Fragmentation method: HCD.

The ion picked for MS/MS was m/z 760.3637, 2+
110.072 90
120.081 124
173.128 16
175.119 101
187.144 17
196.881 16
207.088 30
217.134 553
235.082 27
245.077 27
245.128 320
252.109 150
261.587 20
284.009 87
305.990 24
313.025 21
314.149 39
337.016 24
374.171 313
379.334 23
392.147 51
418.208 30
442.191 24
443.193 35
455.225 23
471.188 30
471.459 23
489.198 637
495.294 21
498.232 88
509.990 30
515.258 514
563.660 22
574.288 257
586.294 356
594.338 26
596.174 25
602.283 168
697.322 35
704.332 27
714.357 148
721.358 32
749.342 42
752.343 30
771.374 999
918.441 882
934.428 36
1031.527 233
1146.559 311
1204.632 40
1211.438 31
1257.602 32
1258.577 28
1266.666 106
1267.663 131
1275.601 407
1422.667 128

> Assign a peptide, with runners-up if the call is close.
{"PFEDLFGQAPGGER": "99%"}

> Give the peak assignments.
imm. F at 120.08 | y1 at 175.12 | a2 at 217.13 | int. ED at 245.08 | b2 at 245.13 | b3 at 374.17 | int. FED at 392.15 | y4 at 418.21 | b4-H2O at 471.19 | b4 at 489.20 | y5-NH3 at 498.23 | y5 at 515.26 | a5 at 574.29 | y6 at 586.29 | b5 at 602.28 | y7-NH3 at 697.32 | y7 at 714.36 | a6 at 721.36 | b6 at 749.34 | y8 at 771.37 | y9 at 918.44 | b8 at 934.43 | y10 at 1031.53 | y11 at 1146.56 | y12-H2O at 1257.60 | y12-NH3 at 1258.58 | y12 at 1275.60 | y13 at 1422.67

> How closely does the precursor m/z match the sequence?
Theoretical m/z = 760.3624, thus error = +1.7 ppm.

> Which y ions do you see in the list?
y1, y4, y5, y6, y7, y8, y9, y10, y11, y12 and y13.

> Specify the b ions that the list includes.
b2, b3, b4, b5, b6 and b8.

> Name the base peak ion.
m/z 771.374 = y8; the last 8 residues (GQAPGGER), charge 1+.